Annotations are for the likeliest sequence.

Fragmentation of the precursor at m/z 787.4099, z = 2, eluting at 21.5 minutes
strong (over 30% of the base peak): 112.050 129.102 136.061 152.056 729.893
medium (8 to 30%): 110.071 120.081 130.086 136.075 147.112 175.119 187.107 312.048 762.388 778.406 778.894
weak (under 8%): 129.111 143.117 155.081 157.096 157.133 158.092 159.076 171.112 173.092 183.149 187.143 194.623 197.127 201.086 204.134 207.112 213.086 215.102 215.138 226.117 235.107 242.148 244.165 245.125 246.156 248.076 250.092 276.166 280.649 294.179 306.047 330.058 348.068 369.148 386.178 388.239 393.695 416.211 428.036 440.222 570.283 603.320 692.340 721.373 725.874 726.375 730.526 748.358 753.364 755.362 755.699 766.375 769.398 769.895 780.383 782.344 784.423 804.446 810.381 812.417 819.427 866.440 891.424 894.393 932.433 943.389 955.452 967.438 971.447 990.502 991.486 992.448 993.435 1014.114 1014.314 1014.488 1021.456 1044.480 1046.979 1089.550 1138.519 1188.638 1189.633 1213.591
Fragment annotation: y1 = 175.119, y7 = 762.388, y8 = 891.424, y9 = 990.502, y11 = 1188.638, y13++ = 729.893, b3 = 386.178, b7 = 812.417, b11 = 1213.591, y1-NH3 = 158.092, y2-NH3 = 245.125, y13-NH3++ = 721.373, b3-NH3 = 369.148, a7 = 784.423, p-H2O++ = 778.406, p-NH3++ = 778.894, y11 isotope = 1189.633
Peptide call: DNRVVVEGVNMVSR [0.99]
Modified residues: none | Molecular formula: C64H112N22O22S | Mass error: +0.6 ppm | Explained intensity: 30% | Backbone bonds with an ion: 7 of 13 | Organism: Caulobacter vibrioides | Measured neutral mass: 1572.805 Da

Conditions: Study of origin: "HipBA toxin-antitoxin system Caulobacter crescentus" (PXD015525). Taxon: Caulobacter vibrioides NA1000. The proteins underwent trypsin digestion. Fragment spectra were generated by HCD and measured on Q Exactive.